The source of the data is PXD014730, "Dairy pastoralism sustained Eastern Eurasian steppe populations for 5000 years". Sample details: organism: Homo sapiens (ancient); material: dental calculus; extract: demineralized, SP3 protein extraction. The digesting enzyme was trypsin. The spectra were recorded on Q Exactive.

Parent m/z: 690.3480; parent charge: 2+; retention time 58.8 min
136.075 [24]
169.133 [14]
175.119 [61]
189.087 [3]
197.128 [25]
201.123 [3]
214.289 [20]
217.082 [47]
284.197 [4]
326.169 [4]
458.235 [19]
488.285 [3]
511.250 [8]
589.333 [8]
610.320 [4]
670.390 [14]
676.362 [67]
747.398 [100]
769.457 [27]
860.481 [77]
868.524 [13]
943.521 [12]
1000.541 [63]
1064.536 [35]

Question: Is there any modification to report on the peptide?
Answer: Yes, this peptide has oxidation on M5.

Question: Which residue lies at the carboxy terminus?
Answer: Arginine (R).

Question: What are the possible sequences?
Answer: TDVGM(+15.99)LASTLAER (prob. 0.99)

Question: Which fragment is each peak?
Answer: 175.119 y1, 189.087 a2, 217.082 b2, 488.285 y4, 589.333 y5, 676.362 y6, 747.398 y7, 860.481 y8, 943.521 y9-CH4SO, 1000.541 y10-CH4SO, 1064.536 y10

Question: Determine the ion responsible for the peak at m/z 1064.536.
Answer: That's y10 at m/z 1064.536, in other words the last 10 residues (GMLASTLAER), charge 1+.